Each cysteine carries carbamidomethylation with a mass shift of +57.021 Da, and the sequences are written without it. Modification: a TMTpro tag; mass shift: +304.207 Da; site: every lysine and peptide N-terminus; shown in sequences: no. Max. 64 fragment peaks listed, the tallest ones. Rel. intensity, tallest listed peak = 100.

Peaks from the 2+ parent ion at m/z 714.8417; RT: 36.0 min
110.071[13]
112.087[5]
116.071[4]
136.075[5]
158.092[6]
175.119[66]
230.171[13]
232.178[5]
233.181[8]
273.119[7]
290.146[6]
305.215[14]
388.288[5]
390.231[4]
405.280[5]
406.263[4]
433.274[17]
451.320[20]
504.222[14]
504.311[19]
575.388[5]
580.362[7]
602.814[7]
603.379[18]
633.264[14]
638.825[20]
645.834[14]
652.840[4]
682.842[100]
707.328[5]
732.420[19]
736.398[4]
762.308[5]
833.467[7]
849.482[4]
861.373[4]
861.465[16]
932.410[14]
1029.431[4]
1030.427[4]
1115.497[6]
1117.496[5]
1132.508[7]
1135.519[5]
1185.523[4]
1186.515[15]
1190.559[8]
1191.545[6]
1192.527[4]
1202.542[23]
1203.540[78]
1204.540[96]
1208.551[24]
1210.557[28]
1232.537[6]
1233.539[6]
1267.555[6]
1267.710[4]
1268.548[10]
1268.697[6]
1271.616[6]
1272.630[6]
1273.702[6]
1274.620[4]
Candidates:
* QAVEEM[Oxidation]MDR | 0.60
* QAVEEMM[Oxidation]DR | 0.40
Too few site-determining ions to place the modification firmly.
Species: Homo sapiens
Ions assigned, assuming the first:
ion	m/z
imm(R-NH3)	112.087
y1-NH3	158.092
y1	175.119
y2-NH3	273.119
y2	290.146
whole tag	305.215
a1	405.280
b1	433.274
y4-CH4SO	504.222
b2	504.311
a3	575.388
b3	603.379
y5-CH4SO	633.264
parent-CH4SO++	682.842
b4	732.420
y6-CH4SO	762.308
a5	833.467
y7-CH4SO	861.373
b5	861.465
y8-CH4SO	932.410

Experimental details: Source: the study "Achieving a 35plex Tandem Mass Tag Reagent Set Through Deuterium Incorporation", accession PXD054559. Source organism: Homo sapiens. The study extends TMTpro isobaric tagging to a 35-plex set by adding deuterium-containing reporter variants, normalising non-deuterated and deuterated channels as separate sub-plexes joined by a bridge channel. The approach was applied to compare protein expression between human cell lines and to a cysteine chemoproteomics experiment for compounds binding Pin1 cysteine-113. Recorded for this sample: material: cells. For digestion, trypsin was used. Fragmentation was carried out by HCD.